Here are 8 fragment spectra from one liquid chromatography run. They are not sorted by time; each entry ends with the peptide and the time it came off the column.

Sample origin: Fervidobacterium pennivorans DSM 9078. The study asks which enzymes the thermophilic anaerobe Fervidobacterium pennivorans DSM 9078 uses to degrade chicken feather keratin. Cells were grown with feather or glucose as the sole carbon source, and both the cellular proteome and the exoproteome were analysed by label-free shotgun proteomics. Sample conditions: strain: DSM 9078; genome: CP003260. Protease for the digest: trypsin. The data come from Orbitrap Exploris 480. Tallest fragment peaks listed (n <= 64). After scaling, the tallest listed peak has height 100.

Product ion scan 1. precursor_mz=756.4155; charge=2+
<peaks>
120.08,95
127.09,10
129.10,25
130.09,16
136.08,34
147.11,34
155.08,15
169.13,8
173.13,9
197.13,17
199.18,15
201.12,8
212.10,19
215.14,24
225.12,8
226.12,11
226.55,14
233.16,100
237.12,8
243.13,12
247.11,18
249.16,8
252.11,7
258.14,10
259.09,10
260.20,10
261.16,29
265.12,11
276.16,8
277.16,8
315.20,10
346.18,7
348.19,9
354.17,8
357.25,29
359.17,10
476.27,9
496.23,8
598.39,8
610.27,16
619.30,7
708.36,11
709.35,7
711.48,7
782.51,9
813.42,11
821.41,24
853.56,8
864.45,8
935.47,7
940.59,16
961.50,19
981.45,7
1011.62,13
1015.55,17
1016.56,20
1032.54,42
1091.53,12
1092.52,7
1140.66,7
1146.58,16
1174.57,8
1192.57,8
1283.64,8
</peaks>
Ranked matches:
1. ELEEASAALGALPLK: 99%
Annotation: y(1)-H2O at 129.10; y(1)-NH3 at 130.09; y(1) at 147.11; a(2) at 215.14; b(2)-H2O at 225.12; b(2) at 243.13; y(2) at 260.20; b(3)-H2O at 354.17; y(3) at 357.25; y(6) at 598.39; y(7) at 711.48; y(8) at 782.51; y(10) at 940.59; y(11) at 1011.62; y(12) at 1140.66
Apparently also in the isolation window: FIYTVPNFHNPAGVTMSLEK, charge 3, m/z 755.72; its peaks: b(2) at 261.16; y(2) at 276.16; y(4) at 476.27; y(6) at 708.36; y(8) at 864.45; y(10) at 1032.54; y(11) at 1146.58; y(12) at 1283.64
Recorded at 80.0 min

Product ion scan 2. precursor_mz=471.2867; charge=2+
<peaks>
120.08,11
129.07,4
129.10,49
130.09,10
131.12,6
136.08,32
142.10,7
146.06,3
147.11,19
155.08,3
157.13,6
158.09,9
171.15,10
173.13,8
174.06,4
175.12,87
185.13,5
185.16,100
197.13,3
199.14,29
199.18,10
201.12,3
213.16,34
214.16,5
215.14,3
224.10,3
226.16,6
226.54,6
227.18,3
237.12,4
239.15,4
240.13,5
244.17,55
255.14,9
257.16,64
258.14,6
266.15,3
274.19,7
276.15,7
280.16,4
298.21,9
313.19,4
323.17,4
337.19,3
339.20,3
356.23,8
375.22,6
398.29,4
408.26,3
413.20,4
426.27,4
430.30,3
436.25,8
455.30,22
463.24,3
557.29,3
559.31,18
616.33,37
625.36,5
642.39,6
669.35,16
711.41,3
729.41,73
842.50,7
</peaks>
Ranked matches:
1. VILGPSVEK: 99%
Annotation: y(1)-H2O at 129.10; y(1)-NH3 at 130.09; y(1) at 147.11; a(2) at 185.16; b(2) at 213.16; y(2)-H2O at 258.14; y(2) at 276.15; y(5)^2 at 280.16; y(3) at 375.22; PSVE internal at 413.20; y(5) at 559.31; y(6) at 616.33; y(7) at 729.41; y(8) at 842.50
Recorded at 37.8 min

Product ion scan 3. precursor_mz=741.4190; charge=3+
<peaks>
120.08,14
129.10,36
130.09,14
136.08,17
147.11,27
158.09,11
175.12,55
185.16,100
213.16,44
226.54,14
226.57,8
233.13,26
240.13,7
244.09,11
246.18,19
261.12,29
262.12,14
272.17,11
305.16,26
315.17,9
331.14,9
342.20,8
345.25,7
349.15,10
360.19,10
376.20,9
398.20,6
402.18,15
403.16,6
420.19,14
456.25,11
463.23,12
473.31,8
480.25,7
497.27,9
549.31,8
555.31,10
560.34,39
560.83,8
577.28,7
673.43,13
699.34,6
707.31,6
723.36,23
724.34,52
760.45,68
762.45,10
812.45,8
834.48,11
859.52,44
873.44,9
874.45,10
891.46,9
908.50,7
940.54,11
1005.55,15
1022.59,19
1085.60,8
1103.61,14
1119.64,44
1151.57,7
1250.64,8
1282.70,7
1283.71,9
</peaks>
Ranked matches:
1. VIENVKEKYPYVSISGAVVK: 99%
Annotation: y(1)-H2O at 129.10; y(1)-NH3 at 130.09; Y immonium at 136.08; y(1) at 147.11; a(2) at 185.16; b(2) at 213.16; YP-CO internal at 233.13; EN internal at 244.09; y(2) at 246.18; YP internal at 261.12; SGAV internal at 315.17; b(3) at 342.20; y(3) at 345.25; PYV internal at 360.19; b(4) at 456.25; y(5) at 473.31; b(5) at 555.31; y(6) at 560.34; y(7) at 673.43; y(8) at 760.45; b(7) at 812.45; y(15)^2 at 834.48; y(9) at 859.52; b(8) at 940.54; y(18)^2 at 1005.55; y(10) at 1022.59; b(9)-H2O at 1085.60; b(9) at 1103.61; y(11) at 1119.64; y(12) at 1282.70; y(12) iso1 at 1283.71
Recorded at 54.1 min

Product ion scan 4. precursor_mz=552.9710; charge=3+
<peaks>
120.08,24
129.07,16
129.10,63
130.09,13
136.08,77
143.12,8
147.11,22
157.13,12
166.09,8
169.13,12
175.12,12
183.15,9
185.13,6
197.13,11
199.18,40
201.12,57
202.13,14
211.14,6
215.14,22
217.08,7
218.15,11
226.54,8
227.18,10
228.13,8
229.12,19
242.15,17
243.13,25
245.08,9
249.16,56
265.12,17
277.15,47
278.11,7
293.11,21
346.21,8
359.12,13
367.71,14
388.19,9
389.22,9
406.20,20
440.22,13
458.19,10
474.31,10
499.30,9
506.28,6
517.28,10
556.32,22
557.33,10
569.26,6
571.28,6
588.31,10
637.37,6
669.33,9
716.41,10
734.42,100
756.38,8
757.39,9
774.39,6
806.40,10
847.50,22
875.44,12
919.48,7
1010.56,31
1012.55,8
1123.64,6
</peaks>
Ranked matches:
1. GALEYIYIPYKQAK: 99%
Annotation: b(2) at 129.07; y(1)-H2O at 129.10; y(1)-NH3 at 130.09; Y immonium at 136.08; y(1) at 147.11; y(2)-NH3 at 201.12; y(2)-NH3 iso1 at 202.13; y(2) at 218.15; b(3) at 242.15; y(3) at 346.21; y(6)^2 at 367.71; LEY-H2O internal at 388.19; LEY internal at 406.20; YIY internal at 440.22; y(4) at 474.31; PYKQ internal at 517.28; EYIY internal at 569.26; PYKQA internal at 588.31; y(5) at 637.37; y(6) at 734.42; y(7) at 847.50; y(8) at 1010.56; y(9) at 1123.64
Recorded at 66.5 min

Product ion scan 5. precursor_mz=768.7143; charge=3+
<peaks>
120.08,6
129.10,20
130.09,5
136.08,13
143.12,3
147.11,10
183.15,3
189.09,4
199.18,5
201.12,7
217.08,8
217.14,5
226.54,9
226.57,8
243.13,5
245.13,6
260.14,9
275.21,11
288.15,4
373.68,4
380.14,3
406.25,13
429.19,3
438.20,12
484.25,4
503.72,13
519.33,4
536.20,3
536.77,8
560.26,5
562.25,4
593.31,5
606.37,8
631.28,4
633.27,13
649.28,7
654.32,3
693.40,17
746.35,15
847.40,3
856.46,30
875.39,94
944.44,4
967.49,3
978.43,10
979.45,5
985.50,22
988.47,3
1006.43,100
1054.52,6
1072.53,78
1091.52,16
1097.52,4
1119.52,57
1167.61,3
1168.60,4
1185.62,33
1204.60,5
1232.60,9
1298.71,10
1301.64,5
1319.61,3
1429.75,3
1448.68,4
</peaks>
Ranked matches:
1. MRESELEMLLSEYSSIMKK: 99%
Annotation: y(1)-H2O at 129.10; y(1)-NH3 at 130.09; Y immonium at 136.08; y(1) at 147.11; ES-CO internal at 189.09; LS internal at 201.12; ES internal at 217.08; ML-CO internal at 217.14; EL internal at 243.13; ML internal at 245.13; MK internal at 260.14; y(2) at 275.21; b(2) at 288.15; b(6)^2 at 373.68; SEY internal at 380.14; y(3) at 406.25; b(7)^2 at 438.20; y(8)-H2O^2 at 484.25; b(8)^2 at 503.72; y(4) at 519.33; y(9)^2 at 536.77; b(9)^2 at 560.26; y(10)^2 at 593.31; y(5) at 606.37; b(5) at 633.27; y(6) at 693.40; b(6) at 746.35; a(7) at 847.40; y(7) at 856.46; b(7) at 875.39; y(8)-H2O at 967.49; a(8) at 978.43; y(8) at 985.50; b(8) at 1006.43; y(9)-H2O at 1054.52; y(9) at 1072.53; a(9) at 1091.52; b(9) at 1119.52; y(10)-H2O at 1167.61; y(10) at 1185.62; a(10) at 1204.60; b(10) at 1232.60; y(11) at 1298.71; y(12) at 1429.75; b(12) at 1448.68
Recorded at 94.7 min

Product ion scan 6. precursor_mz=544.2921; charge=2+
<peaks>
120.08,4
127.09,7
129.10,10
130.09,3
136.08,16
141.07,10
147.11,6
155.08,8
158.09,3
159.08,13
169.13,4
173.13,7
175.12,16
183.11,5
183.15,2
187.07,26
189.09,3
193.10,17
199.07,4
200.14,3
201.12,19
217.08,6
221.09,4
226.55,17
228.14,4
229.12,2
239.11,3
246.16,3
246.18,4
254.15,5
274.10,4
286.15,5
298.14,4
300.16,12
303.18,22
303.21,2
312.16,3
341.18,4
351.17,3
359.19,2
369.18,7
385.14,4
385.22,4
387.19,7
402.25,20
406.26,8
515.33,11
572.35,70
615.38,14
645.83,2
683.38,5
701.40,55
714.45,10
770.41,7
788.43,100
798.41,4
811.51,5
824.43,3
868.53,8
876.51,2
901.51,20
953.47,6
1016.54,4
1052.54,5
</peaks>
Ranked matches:
1. ADLSEGLVGAR: 99%
Annotation: y(1)-NH3 at 158.09; a(2) at 159.08; LS-CO internal at 173.13; y(1) at 175.12; LS-H2O internal at 183.11; b(2) at 187.07; SE-CO internal at 189.09; SE-H2O internal at 199.07; LS internal at 201.12; SE internal at 217.08; VGA internal at 228.14; DL internal at 229.12; y(2) at 246.16; SEG internal at 274.10; y(3)-NH3 at 286.15; b(3) at 300.16; y(3) at 303.18; a(4) at 359.19; b(4)-H2O at 369.18; y(4)-NH3 at 385.22; b(4) at 387.19; y(4) at 402.25; y(5) at 515.33; y(6) at 572.35; y(7)-H2O at 683.38; y(7) at 701.40; y(8)-H2O at 770.41; y(8) at 788.43; y(9) at 901.51; y(10) at 1016.54
Apparently also in the isolation window: GYGPVANAIVK, charge 2, m/z 544.81; its peaks: y(1) at 147.11; b(2) at 221.09; y(2) at 246.18; y(6) at 615.38; y(7) at 714.45; y(8) at 811.51; y(9) at 868.53
Recorded at 47.4 min

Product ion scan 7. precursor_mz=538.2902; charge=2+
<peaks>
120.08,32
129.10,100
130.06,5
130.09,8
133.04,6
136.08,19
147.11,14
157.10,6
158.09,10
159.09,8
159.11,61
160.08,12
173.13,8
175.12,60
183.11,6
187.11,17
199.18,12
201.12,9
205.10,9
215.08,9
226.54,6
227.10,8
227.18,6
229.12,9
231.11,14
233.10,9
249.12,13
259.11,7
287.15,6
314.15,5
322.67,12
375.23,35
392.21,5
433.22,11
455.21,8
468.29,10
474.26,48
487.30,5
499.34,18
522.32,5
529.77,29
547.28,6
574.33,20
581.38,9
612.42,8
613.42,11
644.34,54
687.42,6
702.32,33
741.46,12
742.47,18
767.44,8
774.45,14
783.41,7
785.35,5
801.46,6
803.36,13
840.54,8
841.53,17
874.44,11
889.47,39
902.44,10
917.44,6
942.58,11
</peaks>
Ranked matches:
1. SVDSLSAQIR: 99%
Annotation: y(1)-NH3 at 158.09; a(2) at 159.11; y(1) at 175.12; b(2) at 187.11; y(4) at 487.30; parent-NH3^2 at 529.77; y(5) at 574.33; y(7) at 774.45; y(8) at 889.47
Recorded at 40.2 min

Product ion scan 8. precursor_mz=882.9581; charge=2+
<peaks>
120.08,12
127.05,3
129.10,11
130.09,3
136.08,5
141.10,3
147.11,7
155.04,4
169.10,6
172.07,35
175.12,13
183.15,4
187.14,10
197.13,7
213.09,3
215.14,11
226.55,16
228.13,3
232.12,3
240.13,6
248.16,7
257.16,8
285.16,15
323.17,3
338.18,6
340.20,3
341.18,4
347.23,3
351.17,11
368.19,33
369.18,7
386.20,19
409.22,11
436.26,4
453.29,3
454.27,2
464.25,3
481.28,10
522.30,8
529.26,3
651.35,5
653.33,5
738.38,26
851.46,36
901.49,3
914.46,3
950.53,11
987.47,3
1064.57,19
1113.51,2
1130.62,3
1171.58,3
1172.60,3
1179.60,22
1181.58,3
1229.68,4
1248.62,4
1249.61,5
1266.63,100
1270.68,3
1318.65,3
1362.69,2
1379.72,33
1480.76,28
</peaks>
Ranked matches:
1. GNITISDNVISEIAYR: 99%
Annotation: Y immonium at 136.08; b(2)-NH3 at 155.04; b(2) at 172.07; y(1) at 175.12; IT-CO internal at 187.14; IT-H2O internal at 197.13; IT internal at 215.14; NI internal at 228.13; a(3) at 257.16; b(3) at 285.16; y(2) at 338.18; b(4)-H2O at 368.19; b(4) at 386.20; y(3) at 409.22; b(5)-H2O at 481.28; y(4) at 522.30; y(5) at 651.35; y(6) at 738.38; y(7) at 851.46; b(9) at 914.46; y(8) at 950.53; y(9) at 1064.57; y(10) at 1179.60; y(11)-H2O at 1248.62; y(11)-NH3 at 1249.61; y(11) at 1266.63; y(12)-NH3 at 1362.69; y(12) at 1379.72; y(13) at 1480.76
Recorded at 83.7 min